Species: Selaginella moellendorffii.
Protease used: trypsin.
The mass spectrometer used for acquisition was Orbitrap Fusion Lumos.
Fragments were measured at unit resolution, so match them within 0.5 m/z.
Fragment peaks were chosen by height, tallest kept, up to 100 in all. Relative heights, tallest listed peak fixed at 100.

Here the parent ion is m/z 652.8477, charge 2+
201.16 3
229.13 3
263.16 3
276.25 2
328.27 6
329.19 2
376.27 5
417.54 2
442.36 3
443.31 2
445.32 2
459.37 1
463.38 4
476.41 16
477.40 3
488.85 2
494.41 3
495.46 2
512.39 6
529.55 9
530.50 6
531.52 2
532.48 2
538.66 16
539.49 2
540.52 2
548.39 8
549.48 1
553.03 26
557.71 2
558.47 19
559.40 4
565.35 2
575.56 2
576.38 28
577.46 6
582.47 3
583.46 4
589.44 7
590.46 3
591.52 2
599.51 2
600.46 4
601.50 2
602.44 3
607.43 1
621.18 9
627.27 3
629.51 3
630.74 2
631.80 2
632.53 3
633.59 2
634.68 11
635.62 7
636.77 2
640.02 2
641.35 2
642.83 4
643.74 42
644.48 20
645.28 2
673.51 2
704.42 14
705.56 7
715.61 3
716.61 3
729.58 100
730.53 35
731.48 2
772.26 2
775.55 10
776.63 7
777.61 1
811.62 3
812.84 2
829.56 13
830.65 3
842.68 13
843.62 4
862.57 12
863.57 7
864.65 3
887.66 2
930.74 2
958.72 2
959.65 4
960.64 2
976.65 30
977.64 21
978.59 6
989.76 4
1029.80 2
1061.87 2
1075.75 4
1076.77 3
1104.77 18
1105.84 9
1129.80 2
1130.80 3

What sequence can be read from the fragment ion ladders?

The precursor sits at m/z 652.8477 with charge 2+, so the neutral mass is 1303.681 Da.

y ions, from the C-terminus, starting at water plus a proton (19.018):
y(n) 476.41: +457.39 = a stretch of undetermined residues
y(n) 575.56: +99.15 = V
y(n) 632.53: +56.97 = G
y(n) 729.58: +97.05 = P
y(n) 842.68: +113.10 = L/I
y(n) 989.76: +147.08 = possibly F, or M(+15.99)
y(n) 1104.77: +115.01 = D
Gap from the last y ion to MH+: 199.92 = a gap that may be A + E, or C + P, or L/I + S, or T + V (this step gives no order)

We read the b series from the N-terminus, starting from a proton (1.007):
b2 201.16: +200.15 = a gap that may be A + E, or C + P, or L/I + S, or T + V (this step gives no order)
b4 463.38: +262.22 = a gap that may be D + F, or D + M(+15.99), or M + M, or V + Y (this step gives no order)
b5 576.38: +113.00 = L/I
b(n) 829.56: +253.18 = a gap that may be P + R (this step gives no order)
b(n) 930.74: +101.18 = T
b(n) 1029.80: +99.06 = V
b(n) 1130.80: +101.00 = T
Delta mass, final b ion to full peptide (MH+ minus water): 155.88 = R

The steps fix <gap 200.15>D<gap 147.08>LPGVTVTR, where a mass stands for residues that they leave open. Read L as L or I.

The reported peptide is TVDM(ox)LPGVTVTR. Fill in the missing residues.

200.15 = TV (calculated 200.116)
147.08 = M(ox) (calculated 147.035)
The peptide's calculated mass is 1303.681 Da.

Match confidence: confident
Fragment ions: 476.41 y4, 575.56 y5 +V, 632.53 y6 +G, 729.58 y7 +P, 842.68 y8 +L, 989.76 y9 +M(ox), 1104.77 y10 +D, 553.03 y10 2+, 602.44 y11 2+ +V, 201.16 b2 +TV, 463.38 b4 +DM(ox), 576.38 b5 +L, 829.56 b8 +PGV, 930.74 b9 +T, 1029.80 b10 +V, 1130.80 b11 +T, 811.62 b8-H2O, 548.39 a5, 558.47 y5-NH3 or b5-H2O, 643.74 prec-H2O 2+, 477.40 y4 M+1, 577.46 b5 M+1, 830.65 b8 M+1, 843.62 y8 M+1, 1105.84 y10 M+1